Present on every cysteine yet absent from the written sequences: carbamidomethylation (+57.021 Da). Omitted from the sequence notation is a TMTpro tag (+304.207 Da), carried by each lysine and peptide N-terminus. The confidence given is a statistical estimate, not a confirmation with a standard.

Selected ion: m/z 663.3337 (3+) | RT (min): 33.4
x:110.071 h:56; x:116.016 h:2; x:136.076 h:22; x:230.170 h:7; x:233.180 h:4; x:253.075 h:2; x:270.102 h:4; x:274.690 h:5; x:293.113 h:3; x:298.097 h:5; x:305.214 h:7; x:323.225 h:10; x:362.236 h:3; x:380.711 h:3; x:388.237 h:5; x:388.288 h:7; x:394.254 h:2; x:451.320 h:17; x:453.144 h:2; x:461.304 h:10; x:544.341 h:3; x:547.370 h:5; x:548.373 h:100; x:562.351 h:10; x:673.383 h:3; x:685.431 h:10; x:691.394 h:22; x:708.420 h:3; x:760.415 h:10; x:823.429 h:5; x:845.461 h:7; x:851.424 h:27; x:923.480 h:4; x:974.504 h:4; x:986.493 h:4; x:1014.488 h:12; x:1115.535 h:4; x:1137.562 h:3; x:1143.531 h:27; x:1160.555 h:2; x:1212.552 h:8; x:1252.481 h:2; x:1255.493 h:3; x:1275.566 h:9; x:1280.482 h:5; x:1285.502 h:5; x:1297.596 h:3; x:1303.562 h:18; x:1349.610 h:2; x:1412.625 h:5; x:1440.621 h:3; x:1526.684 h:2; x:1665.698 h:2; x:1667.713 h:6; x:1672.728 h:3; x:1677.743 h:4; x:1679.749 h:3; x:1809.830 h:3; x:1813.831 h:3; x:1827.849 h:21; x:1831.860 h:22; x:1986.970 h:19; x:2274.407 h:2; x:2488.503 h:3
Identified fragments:
451.320: y1
548.373: y2
274.690: y2++
685.431: y3
845.461: y4
974.504: y5
1137.562: y6
1297.596: y7
362.236: b1
461.304: b2
562.351: b3
691.394: b4
851.424: b5
1014.488: b6
1143.531: b7
1303.562: b8
1440.621: b9
544.341: b3-H2O
673.383: b4-H2O
823.429: a5
986.493: a6
1115.535: a7
1275.566: a8
1412.625: a9
270.102: internal CH-CO
293.113: internal YE
298.097: internal CH
453.144: internal ECY
110.071: immonium H
136.076: immonium Y
305.214: cleaved tag
Assignment: GVTECYECHPK
Confidence: 0.99
Mods: only the fixed ones | Intensity explained: 69% | Bonds covered: 10 of 10 | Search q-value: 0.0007 | Observed mass: 1986.979 Da

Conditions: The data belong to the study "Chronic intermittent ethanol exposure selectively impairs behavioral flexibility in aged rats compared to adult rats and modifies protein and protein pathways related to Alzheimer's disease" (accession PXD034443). The sample was prepared from Rattus norvegicus. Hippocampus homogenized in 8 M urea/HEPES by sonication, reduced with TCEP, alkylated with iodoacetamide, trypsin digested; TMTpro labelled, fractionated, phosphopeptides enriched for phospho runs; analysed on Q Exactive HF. Experimental condition: material: hippocampus; time: young adult (8 weeks old at start); tmt mix: ethanol gavage and water gavage rats; fraction: 20. Enzyme used for proteolysis: trypsin. Run on Q Exactive HF.